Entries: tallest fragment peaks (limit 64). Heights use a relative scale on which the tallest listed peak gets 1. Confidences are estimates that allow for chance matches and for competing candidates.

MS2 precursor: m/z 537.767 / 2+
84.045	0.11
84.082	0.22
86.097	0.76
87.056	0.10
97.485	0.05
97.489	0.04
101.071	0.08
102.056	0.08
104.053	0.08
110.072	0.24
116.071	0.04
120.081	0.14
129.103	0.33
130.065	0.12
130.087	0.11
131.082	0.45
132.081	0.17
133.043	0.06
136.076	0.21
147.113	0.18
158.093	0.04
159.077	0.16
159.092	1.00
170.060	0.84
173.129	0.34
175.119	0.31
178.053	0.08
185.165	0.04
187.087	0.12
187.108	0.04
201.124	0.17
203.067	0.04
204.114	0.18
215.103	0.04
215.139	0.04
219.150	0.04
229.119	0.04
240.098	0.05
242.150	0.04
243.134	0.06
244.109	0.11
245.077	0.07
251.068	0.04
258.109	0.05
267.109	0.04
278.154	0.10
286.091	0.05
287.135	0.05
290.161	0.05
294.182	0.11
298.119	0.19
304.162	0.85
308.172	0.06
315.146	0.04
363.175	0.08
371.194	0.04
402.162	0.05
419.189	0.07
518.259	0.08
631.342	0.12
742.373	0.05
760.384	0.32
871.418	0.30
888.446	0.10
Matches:
1) WQELVDER (very strong, 99%)
Mods: none
Molecular formula: C47H71N13O16
Backbone bonds with an ion: 7 of 7
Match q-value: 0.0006
Measured neutral mass: 1073.519 Da
Fragment assignments:
84.045: imm(E-H2O)
86.097: imm(L/I)
101.071: imm(Q)
102.056: imm(E)
158.093: y1-NH3
159.092: imm(W)
175.119: y1
187.108: internal VD-CO
215.103: internal VD
215.139: internal EL-CO
240.098: internal QE-H2O
243.134: internal EL
245.077: internal DE
258.109: internal QE
287.135: y2-NH3
298.119: b2-NH3
304.162: y2
315.146: b2
371.194: internal QEL
402.162: y3-NH3
419.189: y3
518.259: y4
631.342: y5
742.373: y6-H2O
760.384: y6
871.418: y7-NH3
888.446: y7

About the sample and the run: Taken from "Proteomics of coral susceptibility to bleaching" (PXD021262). The protein sample was treated with trypsin for digestion. Data were collected with HCD fragmentation on Q Exactive.